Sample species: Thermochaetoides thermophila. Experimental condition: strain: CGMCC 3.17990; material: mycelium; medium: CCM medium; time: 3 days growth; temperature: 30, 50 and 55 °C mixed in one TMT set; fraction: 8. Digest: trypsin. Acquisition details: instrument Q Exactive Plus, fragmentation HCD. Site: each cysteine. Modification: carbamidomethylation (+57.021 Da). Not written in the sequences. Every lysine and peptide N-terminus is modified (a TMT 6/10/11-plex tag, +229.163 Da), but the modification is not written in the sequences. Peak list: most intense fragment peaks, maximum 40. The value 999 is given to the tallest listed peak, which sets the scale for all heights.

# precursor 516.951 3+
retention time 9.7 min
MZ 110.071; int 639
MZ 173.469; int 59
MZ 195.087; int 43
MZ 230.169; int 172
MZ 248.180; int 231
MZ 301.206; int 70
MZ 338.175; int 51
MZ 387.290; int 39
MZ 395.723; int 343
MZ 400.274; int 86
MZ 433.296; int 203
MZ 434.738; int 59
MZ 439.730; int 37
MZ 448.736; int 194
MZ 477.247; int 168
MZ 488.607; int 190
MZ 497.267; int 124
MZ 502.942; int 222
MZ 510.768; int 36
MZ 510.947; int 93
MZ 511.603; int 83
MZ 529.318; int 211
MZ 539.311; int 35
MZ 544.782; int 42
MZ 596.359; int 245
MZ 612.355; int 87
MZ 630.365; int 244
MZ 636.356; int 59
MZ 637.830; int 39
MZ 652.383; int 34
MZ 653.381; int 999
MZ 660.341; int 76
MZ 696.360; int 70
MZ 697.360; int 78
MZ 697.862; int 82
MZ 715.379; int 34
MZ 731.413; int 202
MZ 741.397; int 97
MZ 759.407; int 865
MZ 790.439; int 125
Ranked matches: no confident match
Neutral mass: 1547.831 Da